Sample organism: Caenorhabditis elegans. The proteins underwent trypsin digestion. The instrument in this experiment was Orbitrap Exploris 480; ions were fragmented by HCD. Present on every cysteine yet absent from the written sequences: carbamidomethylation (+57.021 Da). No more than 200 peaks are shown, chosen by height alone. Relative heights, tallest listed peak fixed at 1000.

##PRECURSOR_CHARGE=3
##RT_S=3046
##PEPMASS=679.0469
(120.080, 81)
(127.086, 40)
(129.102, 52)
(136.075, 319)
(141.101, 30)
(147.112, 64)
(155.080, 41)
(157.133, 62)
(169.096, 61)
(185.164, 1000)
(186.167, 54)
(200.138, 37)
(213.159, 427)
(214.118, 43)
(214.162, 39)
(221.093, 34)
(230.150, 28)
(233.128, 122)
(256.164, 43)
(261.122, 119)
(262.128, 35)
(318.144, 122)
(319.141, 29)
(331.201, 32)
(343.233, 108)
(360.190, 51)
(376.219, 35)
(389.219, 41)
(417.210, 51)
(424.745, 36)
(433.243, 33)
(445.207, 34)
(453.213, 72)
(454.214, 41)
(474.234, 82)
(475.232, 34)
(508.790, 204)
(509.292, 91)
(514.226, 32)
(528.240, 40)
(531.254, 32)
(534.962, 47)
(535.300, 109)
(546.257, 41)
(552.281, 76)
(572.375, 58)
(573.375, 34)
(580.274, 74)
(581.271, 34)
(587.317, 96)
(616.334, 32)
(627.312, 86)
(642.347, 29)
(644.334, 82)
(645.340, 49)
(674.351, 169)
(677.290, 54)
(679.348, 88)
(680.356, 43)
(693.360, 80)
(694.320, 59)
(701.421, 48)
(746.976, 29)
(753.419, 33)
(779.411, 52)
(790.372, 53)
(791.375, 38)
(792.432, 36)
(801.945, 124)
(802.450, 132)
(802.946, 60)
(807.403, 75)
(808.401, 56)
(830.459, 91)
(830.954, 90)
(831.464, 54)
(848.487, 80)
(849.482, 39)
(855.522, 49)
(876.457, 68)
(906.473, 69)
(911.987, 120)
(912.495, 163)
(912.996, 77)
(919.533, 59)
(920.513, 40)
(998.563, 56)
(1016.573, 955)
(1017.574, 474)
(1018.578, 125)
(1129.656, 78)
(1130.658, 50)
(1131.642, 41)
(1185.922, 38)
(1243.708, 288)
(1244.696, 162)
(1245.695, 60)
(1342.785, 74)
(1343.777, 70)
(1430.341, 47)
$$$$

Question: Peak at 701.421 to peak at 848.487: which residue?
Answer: That is a gap of 147.066, so it matches phenylalanine (F) (residue mass 147.068).

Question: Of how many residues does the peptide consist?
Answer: Residue count: 18.

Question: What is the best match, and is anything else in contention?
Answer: VIYGPYVNIPAFETKPVK
How sure: very strong, 99%
Alternatives: n/a

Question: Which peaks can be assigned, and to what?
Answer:
147.112: y1
343.233: y3
572.375: y5
701.421: y6
848.487: y7
424.745: y7++
919.533: y8
1016.573: y9
508.790: y9++
1129.656: y10
1243.708: y11
1342.785: y12
753.419: y13++
801.945: y14++
830.459: y15++
911.987: y16++
213.159: b2
376.219: b3
433.243: b4
693.360: b6
792.432: b7
906.473: b8
129.102: y1-H2O
998.563: y9-H2O
185.164: a2
127.086: int GP-CO
141.101: int PA-CO
155.080: int GP
169.096: int PA
214.118: int VN
221.093: int YG
230.150: int TK
233.128: int PY-CO
261.122: int PY
318.144: int YGP
360.190: int PYV
417.210: int GPYV
445.207: int PAFE
474.234: int PYVN
546.257: int PAFET
587.317: int PYVNI
674.351: int PAFETK
120.080: Imm-F
136.075: Imm-Y
186.167: a2 13C
214.162: b2 13C
262.128: int PY 13C
509.292: y9++ 13C
573.375: y5 13C
802.450: y14++ 13C
802.946: y14++ 13C2
830.954: y15++ 13C
912.495: y16++ 13C
912.996: y16++ 13C2
1017.574: y9 13C
1018.578: y9 13C2
1130.658: y10 13C
1343.777: y12 13C